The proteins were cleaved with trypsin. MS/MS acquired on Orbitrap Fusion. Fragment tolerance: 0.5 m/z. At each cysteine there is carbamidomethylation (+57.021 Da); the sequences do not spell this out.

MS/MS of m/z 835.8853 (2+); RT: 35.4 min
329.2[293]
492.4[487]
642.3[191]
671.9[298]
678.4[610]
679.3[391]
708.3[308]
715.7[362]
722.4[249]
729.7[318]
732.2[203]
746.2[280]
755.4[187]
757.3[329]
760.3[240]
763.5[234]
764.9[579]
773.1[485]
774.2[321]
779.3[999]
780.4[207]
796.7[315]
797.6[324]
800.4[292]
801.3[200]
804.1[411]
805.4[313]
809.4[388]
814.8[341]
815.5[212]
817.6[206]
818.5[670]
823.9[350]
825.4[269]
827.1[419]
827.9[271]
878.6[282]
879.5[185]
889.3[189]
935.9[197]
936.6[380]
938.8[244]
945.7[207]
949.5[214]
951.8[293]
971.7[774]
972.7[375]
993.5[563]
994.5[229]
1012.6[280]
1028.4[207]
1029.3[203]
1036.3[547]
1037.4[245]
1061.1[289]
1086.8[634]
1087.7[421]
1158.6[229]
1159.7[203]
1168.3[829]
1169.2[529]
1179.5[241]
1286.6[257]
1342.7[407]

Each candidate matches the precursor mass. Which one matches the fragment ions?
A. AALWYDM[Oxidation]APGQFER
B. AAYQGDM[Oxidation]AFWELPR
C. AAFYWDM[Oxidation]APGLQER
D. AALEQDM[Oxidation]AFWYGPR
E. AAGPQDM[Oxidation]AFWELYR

Candidate D. Matched b and y ions stand at 6 for A, 5 for B, 3 for C, 12 for D and 3 for E.

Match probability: 99%
Peak labels:
* 678.4 = y5
* 764.9 = y12^2
* 993.5 = b9
* 492.4 = y4
* 827.1 = parent-18^2
* 1342.7 = b11
* 708.3 = y11^2
* 329.2 = y3
* 800.4 = y13^2
* 825.4 = y6
* 1286.6 = y10
* 1179.5 = b10
* 994.5 = b9 13C
* 1158.6 = y9
* 1159.7 = y9 13C